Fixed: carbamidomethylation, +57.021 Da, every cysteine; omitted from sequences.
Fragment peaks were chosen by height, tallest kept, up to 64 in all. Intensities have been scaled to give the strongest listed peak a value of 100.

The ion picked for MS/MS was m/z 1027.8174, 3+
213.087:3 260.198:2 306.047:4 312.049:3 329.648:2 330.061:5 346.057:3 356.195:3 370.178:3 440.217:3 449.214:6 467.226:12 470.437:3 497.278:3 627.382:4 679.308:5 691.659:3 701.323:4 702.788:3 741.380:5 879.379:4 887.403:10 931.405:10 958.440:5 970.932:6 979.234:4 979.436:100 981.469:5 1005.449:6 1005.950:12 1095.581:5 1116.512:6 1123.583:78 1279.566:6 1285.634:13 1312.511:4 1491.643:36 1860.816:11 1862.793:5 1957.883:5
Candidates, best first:
1. KQAQVATGGGPGAPPGSQPDYSAAWAEYYR selected as M+1 | 85%
Mods: none | Elemental formula: C137H198N38O44 | Explained intensity: 73% | Protein: Far upstream element-binding protein 2 (KHSRP, Q92945) | Position in protein: 654-683 | Taxon: Homo sapiens | Measured neutral mass: 3080.430 Da (M+1 peak)
Matched peaks:
701.323 y5
887.403 y6
958.440 y7
1116.512 y9
1279.566 y10
1491.643 y12
1860.816 y16
1957.883 y17
979.436 y17++
1123.583 b13
970.932 y17-NH3++
1005.950 y18-H2O++
1095.581 a13
213.087 int(PD)
467.226 int(PPGSQ)

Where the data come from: The sample originates from Homo sapiens. Experimental condition: material: cell lysate tryptic digest; method: 1D RP UHPLC-MS/MS, 600 min gradient. Digested with trypsin. The method of fragmentation was HCD.